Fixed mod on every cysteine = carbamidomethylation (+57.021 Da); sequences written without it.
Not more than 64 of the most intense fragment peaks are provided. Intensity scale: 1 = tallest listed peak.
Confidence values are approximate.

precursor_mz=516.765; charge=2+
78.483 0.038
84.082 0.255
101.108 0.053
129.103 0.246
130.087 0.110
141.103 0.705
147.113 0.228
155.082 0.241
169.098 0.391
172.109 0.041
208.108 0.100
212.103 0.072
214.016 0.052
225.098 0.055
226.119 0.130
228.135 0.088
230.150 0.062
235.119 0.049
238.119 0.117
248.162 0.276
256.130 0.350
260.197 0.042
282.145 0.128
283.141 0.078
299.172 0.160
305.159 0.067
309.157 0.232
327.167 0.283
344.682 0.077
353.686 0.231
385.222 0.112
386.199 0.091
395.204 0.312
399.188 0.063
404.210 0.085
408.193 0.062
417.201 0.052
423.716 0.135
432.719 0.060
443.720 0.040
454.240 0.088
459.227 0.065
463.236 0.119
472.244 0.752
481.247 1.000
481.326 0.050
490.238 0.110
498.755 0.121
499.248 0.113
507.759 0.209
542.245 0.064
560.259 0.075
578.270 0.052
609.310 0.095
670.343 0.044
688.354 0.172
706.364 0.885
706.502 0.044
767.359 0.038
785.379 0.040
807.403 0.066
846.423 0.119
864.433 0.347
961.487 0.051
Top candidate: APGTPHSHTK
ID confidence: very high, 99%
Calculated monoisotopic mass: 1031.5148 Da; Matched intensity: 78%; Bond coverage: 8 of 9; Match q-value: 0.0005; Protein: Large ribosomal subunit protein eL18 (RPL18, Q07020); Taxon: Homo sapiens; Neutral mass: 1031.515 Da; Order taken from the database: H6-S7
Annotation: 147.113 -> y1; 248.162 -> y2; 385.222 -> y3; 609.310 -> y5; 305.159 -> y5^2; 706.364 -> y6; 353.686 -> y6^2; 404.210 -> y7^2; 864.433 -> y8; 432.719 -> y8^2; 961.487 -> y9; 481.247 -> y9^2; 169.098 -> b2; 226.119 -> b3; 327.167 -> b4; 129.103 -> y1-H2O; 130.087 -> y1-NH3; 230.150 -> y2-H2O; 454.240 -> y4-H2O; 688.354 -> y6-H2O; 344.682 -> y6-H2O^2; 395.204 -> y7-H2O^2; 846.423 -> y8-H2O; 423.716 -> y8-H2O^2; 208.108 -> b3-H2O; 309.157 -> b4-H2O; 767.359 -> b8-H2O; 141.103 -> a2; 299.172 -> a4; 507.759 -> precursor-H2O^2; 155.082 -> int PG; 225.098 -> int HS; 235.119 -> int PH; 238.119 -> int PGT-H2O; 256.130 -> int PGT; 490.238 -> int PGTPH; 560.259 -> int PHSHT; 84.082 -> imm(K-NH3); 101.108 -> imm(K)

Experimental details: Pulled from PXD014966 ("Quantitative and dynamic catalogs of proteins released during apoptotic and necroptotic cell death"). The material is from Homo sapiens. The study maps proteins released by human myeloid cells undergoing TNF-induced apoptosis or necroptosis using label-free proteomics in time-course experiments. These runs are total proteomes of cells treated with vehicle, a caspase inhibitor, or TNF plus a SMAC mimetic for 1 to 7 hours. Conditions of this sample: treatment: vehicle (DMSO); time: 7 h; method: label-free. The protease here was trypsin. The method of fragmentation was HCD.